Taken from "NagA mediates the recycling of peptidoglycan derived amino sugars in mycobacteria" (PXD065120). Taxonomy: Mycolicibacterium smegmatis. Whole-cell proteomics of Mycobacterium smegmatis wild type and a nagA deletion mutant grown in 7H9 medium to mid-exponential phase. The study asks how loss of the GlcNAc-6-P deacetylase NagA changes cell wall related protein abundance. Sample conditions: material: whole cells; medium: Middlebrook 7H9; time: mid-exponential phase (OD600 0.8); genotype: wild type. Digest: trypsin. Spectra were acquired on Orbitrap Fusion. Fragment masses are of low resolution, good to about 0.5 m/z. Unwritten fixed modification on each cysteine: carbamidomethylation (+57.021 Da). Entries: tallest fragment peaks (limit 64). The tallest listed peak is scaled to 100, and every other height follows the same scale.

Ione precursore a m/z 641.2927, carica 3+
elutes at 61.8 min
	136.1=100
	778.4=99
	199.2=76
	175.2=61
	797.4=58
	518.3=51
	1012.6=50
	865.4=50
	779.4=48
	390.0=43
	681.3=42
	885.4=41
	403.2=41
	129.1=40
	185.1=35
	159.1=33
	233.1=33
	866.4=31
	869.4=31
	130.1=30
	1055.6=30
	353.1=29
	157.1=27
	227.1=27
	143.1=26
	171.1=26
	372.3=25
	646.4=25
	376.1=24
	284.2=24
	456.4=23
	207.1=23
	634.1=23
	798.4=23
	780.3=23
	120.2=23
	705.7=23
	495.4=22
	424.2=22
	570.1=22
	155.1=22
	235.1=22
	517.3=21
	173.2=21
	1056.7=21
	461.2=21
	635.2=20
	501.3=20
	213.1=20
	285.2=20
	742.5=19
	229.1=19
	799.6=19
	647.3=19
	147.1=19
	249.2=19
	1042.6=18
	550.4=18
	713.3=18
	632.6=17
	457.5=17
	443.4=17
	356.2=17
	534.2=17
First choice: KNEDM[+15.9949]YLFSPYDVER
Match confidence: high, 99%
Cleavages seen: 10 of 14
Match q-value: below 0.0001
Protein match: Ribonucleoside-diphosphate reductase subunit alpha 1 (nrdE1, P0CG99)
Protein positions: 310-324
Species: Mycolicibacterium smegmatis
Precursor neutral mass: 1920.856 Da
Order not shown by the fragments: K1-E3, D4-M5, V13-E14
Annotated peaks: 120.2 is imm. F | 136.1 is imm. Y | 157.1 is y1-H2O | 175.2 is y1 | 372.3 is b3 | 403.2 is y3 | 518.3 is y4 | 634.1 is b5 | 681.3 is y5 | 778.4 is y6 | 779.4 is y6 isotope | 797.4 is b6 | 798.4 is b6 isotope | 865.4 is y7 | 866.4 is y7 isotope | 1012.6 is y8